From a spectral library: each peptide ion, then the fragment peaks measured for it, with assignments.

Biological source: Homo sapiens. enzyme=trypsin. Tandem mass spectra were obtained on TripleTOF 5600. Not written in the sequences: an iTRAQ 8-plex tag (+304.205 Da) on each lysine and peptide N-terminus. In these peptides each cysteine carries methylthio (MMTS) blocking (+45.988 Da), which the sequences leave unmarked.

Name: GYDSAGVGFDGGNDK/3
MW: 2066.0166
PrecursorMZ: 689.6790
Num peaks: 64
129.10 14
141.09 21
143.10 19
145.11 33
147.11 15
161.11 8
162.09 10
163.11 14
173.06 12 int DG
177.10 37
178.11 9
201.18 66
202.18 5
203.18 12
205.09 20
205.20 8
219.20 42
221.20 14
230.08 8 int ND
263.10 10 int FD
304.20 8
305.21 24 intact tag
306.15 8
320.11 8
344.11 6
362.24 19 b1
406.24 7
434.25 6
451.32 48 y1
459.15 6
497.31 11 a2
525.30 15 b2
532.26 31
542.32 6
559.21 6
566.34 21 y2
639.32 6
640.33 69 b3
663.36 7 y3-17
680.39 21 y3
709.34 22 b4-18
710.36 7
727.35 24 b4
737.43 11
770.40 12 a5
794.44 39 y5
798.39 33 b5
800.42 6
837.37 7
848.47 10
855.42 100 b6
909.48 25
910.46 18
926.49 10 a7
954.48 24 b7
954.56 6
995.46 4
1011.50 25 b8
1011.59 7
1056.54 6 y7
1074.56 6
1113.55 8 y8
1212.65 5
1377.77 26
Match confidence: 0.99

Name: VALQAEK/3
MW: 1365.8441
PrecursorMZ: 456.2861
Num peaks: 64
101.07 5
102.06 6
129.10 3
130.09 3
136.08 7
139.09 6
141.10 10
143.10 16
145.11 19
147.11 12
149.12 5
155.08 6
157.10 3
157.13 4 int AL-28
161.11 3
163.11 4
169.12 3
173.09 3 int AE-28
183.08 3 int AE-18
185.13 3 int AL
187.13 3
188.11 3
201.09 2 int AE
201.18 45
203.19 13
205.19 10
213.11 3
215.12 4
219.20 24
221.20 8
223.20 4
233.13 3
242.15 4 int LQ
258.15 4
296.16 2
298.16 4
304.23 7
305.21 30 intact tag
313.19 3
344.17 3
362.23 21
376.25 14
376.29 10 a1
388.29 3
403.29 4
404.28 73 b1
418.29 2
447.32 6 a2
450.31 3
451.32 54 y1
474.32 6
475.32 100 b2
476.30 22
560.40 4 a3
562.35 9 y2-18
580.36 16 y2
587.34 4
588.40 26 b3
605.43 2
651.40 18 y3
716.45 7
762.44 5 y4-17
779.46 3 y4
911.54 5
Match confidence: 0.99

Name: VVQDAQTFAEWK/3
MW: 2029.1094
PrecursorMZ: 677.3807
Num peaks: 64
136.08 54
141.10 24
143.10 57
145.11 18
147.11 30
157.10 24
159.10 30
175.12 15
185.09 15
201.18 100
203.19 33
205.19 27
207.11 18
213.08 18
219.19 78
221.20 15
244.10 20
305.21 21 intact tag
354.20 12
376.30 12 a1
403.27 12
404.29 51 b1
433.27 12
434.23 15
434.28 15
451.32 90 y1
491.27 12
503.35 12 b2
522.36 18
525.25 18
532.36 12
565.34 12
565.41 13
637.39 28 y2
645.42 24
724.40 12
732.41 17
746.44 27 b4
762.41 12
803.45 36
817.47 12 b5
832.48 9
837.49 15 y4
842.41 9
893.46 6
893.55 9
919.50 11
945.56 12
966.52 9 y5-18
1002.53 6
1028.57 12 b7-18
1029.54 12 b7-17
1048.60 12
1049.57 21
1095.54 15
1095.63 6
1134.66 6
1135.58 9
1194.60 9
1194.67 6
1209.65 6
1211.67 6
1213.67 6 y7
1227.55 6
Match confidence: 0.99